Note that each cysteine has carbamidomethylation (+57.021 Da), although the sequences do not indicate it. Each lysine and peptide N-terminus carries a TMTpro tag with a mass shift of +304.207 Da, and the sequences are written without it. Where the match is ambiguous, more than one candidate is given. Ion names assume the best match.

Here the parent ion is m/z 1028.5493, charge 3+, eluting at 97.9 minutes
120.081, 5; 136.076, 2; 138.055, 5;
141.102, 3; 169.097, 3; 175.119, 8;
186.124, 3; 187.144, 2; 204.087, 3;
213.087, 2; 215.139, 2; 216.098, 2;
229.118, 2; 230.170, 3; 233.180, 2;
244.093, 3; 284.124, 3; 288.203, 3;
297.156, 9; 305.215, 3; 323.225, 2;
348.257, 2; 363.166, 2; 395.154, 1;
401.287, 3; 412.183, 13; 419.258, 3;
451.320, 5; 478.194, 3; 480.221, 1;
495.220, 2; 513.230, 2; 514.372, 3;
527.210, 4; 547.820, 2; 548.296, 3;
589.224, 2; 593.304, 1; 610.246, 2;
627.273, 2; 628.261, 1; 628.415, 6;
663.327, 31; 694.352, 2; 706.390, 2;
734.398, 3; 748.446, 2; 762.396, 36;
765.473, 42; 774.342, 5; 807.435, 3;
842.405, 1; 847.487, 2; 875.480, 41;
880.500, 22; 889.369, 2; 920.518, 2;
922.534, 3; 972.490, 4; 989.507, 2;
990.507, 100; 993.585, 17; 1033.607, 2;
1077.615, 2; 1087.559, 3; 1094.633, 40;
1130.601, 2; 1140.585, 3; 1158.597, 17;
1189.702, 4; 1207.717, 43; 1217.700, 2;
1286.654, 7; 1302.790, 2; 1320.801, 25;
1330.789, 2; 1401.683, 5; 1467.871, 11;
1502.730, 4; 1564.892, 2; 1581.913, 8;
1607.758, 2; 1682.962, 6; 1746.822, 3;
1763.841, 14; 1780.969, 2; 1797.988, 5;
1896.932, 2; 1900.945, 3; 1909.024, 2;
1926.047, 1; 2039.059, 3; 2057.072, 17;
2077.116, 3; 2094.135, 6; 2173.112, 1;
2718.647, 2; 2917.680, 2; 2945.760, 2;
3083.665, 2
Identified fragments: immonium F 120.081, int(PA-CO) 141.102, int(PA) 169.097, y1 175.119, int(LT-CO) 187.144, int(DP) 213.087, int(LT) 215.139, int(TN) 216.098, int(ID) 229.118, int(QD) 244.093, int(DPA) 284.124, y2 288.203, int(PAQ) 297.156, tag ion 305.215, int(TNF) 363.166, y3 401.287, int(DPAQ) 412.183, b1 419.258, int(DTNF) 478.194, int(IDHN) 480.221, int(PAQDT) 513.230, y4 514.372, y9^2+ 547.820, b2 548.296, int(PAQDTN) 627.273, y5 628.415, b3 663.327, a4 734.398, y6-NH3 748.446, b4 762.396, y6 765.473, a5 847.487, b5 875.480, y7 880.500, b6-H2O 972.490, b6 990.507, y8 993.585, y9-NH3 1077.615, b7 1087.559, y9 1094.633, a8 1130.601, b8-H2O 1140.585, b8 1158.597, y10-H2O 1189.702, y10 1207.717, b9 1286.654, y11-H2O 1302.790, y11 1320.801, b10 1401.683, y12 1467.871, b11 1502.730, y13-NH3 1564.892, y13 1581.913, y14 1682.962, b13-NH3 1746.822, b13 1763.841, y15-NH3 1780.969, y15 1797.988, y16-NH3 1909.024, y16 1926.047, y18-NH3 2077.116, y18 2094.135
Peptide call: NEDVIDPAQDTNFLLTIDHNLIIR
Certainty: very strong
Modifications: only the fixed ones
Calculated monoisotopic mass: 3082.6260 Da
Precursor mass error: +0.0 ppm
Matched intensity: 86%
Cleavages seen: 23 of 23
Organism: Rattus norvegicus
Order taken from the database: none

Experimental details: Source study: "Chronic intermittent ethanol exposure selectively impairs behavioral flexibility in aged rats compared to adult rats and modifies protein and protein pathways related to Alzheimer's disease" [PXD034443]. The sample originates from Rattus norvegicus. Sample conditions: material: hippocampus; time: aged (70 weeks old at start); tmt mix: ethanol gavage and water gavage rats; fraction: 20. enzyme=trypsin. What were the spectra measured on? Q Exactive HF.